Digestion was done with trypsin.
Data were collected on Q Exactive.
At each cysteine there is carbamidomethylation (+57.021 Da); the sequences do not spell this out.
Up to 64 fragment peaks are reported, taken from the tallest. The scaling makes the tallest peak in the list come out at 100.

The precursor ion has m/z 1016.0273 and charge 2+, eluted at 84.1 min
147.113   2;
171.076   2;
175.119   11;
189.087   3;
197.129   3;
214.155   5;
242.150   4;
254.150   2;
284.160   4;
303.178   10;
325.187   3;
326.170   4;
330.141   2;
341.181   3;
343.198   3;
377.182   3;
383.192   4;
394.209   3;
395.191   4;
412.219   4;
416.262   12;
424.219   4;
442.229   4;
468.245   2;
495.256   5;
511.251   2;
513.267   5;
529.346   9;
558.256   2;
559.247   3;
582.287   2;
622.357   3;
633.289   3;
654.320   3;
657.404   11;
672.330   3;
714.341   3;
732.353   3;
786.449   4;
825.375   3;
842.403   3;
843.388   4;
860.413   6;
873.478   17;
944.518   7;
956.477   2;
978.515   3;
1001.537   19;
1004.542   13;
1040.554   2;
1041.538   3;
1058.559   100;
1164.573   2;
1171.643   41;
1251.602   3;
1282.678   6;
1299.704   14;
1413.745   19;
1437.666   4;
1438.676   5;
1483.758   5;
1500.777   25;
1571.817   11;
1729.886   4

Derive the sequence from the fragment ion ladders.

A neutral mass of 2030.040 Da follows from the precursor at m/z 1016.0273 with charge 2+.

In the y series, reading runs from the C-terminus and begins at water plus a proton (19.018):
y1 175.119: +156.101 = R
y2 303.178: +128.059 = Q
y3 416.262: +113.084 = L/I
y4 529.346: +113.084 = L/I
y5 657.404: +128.058 = Q
y6 786.449: +129.045 = E
y7 873.478: +87.029 = S
y8 944.518: +71.040 = A
y9 1001.537: +57.019 = G
y10 1058.559: +57.022 = G
y11 1171.643: +113.084 = L/I
y12 1299.704: +128.061 = Q
y13 1413.745: +114.041 = N
y14 1500.777: +87.032 = S
y15 1571.817: +71.040 = A
y17 1729.886: +158.069 = perhaps A + S, or G + T (order unknown)
Difference between MH+ and the last y ion: 301.16 = a stretch that the mass alone does not identify

The b series goes from the N-terminus, and its starting value is a proton (1.007):
b2 189.087: +188.080 = perhaps G + M, or S + T (order unknown)
b(n) 732.353: +543.266 = a stretch that the mass alone does not identify
b(n) 860.413: +128.060 = Q

Across the two ladders, b 189.087 to the complement of y 1729.886: 113.08 = L/I

Reading, N- to C-terminus: {188.080}L{158.069}ASNQLGGASEQLLQR (unresolved stretches are given as masses). Leu and Ile weigh the same, so both are written L.

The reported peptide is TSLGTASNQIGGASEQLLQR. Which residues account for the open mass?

Gap 188.080 -> TS (188.080)
Gap 158.069 -> GT (158.069)
Its calculated mass is 2030.039 Da, and the precursor gives 2030.040.

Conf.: confident, 99%
What each peak is:
- 175.12: y1
- 303.18: y2
- 416.26: y3
- 529.35: y4
- 657.40: y5
- 786.45: y6
- 873.48: y7
- 944.52: y8
- 1001.54: y9
- 1058.56: y10
- 1171.64: y11
- 1299.70: y12
- 1413.75: y13
- 1500.78: y14
- 1571.82: y15
- 1729.89: y17
- 189.09: b2
- 732.35: b8
- 860.41: b9
- 1040.55: y10-H2O
- 1041.54: y10-NH3
- 1282.68: y12-NH3
- 1483.76: y14-NH3
- 171.08: b2-H2O
- 284.16: b3-H2O
- 341.18: b4-H2O
- 442.23: b5-H2O
- 513.27: b6-H2O
- 714.34: b8-H2O
- 842.40: b9-H2O
- 843.39: b9-NH3
- 956.48: b10-NH3
- 214.16: int. QI-CO
- 242.15: int. QI
- 330.14: int. SNQ
- 343.20: int. LGTA